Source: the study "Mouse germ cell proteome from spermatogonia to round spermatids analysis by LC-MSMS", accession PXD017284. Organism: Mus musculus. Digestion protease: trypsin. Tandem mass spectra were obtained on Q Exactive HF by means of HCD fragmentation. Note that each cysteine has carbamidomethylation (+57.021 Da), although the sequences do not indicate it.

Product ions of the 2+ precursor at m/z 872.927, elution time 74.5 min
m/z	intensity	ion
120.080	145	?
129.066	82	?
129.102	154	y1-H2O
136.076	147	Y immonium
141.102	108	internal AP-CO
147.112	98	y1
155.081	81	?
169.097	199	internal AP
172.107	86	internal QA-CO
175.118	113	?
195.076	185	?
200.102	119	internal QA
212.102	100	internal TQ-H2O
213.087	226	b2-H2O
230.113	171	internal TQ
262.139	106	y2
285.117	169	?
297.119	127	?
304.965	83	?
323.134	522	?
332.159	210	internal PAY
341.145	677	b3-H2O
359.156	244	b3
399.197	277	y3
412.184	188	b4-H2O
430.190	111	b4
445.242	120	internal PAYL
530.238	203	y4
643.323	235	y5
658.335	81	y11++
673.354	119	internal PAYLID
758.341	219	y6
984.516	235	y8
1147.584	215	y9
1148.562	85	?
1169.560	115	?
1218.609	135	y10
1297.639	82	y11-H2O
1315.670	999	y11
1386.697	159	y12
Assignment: ETQAPAYLIDLMHDK (99%)
PTMs: none; Elemental formula: C77H121N19O25S; Monoisotopic mass: 1743.8502 Da; Share of listed intensity explained: 78%; Cleavages seen: 11 of 14; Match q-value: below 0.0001; Stretches of unproven order: E1-Q3